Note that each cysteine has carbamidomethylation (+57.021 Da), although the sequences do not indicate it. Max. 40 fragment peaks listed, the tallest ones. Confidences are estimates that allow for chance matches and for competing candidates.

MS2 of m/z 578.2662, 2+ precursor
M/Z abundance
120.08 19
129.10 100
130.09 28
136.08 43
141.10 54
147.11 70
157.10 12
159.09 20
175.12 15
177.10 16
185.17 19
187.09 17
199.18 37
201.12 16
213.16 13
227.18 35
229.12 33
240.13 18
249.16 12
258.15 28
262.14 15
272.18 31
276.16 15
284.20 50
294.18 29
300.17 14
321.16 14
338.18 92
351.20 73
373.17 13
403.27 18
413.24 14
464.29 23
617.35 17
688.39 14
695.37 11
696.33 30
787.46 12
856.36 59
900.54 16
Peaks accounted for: 175.12 = y1 +R | 338.18 = y2 +Y | 696.33 = y6 | 856.36 = y7 +C | 300.17 = b2 +LW | 321.16 = y2-NH3 | 272.18 = a2 | 136.08 = imm Y | 159.09 = imm W
Assignment: LWCGSVDYR
Probability: 0.99
Lower-ranked matches: none
Calculated monoisotopic mass: 1154.5179 Da
Backbone bonds with an ion: 4 of 8
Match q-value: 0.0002
Neutral mass: 1154.518 Da
Residues the ladder does not order: L1-W2, G4-D7

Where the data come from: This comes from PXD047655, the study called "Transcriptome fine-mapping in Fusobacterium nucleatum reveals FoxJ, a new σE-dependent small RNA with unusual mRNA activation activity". The analysed material came from Fusobacterium nucleatum subsp. nucleatum ATCC 23726. Experimental condition: strain: ATCC 23726; material: cells; genome: NZ_CP028109.1. Peptides were produced with trypsin as the protease. How were the spectra acquired? On Orbitrap Fusion, using HCD.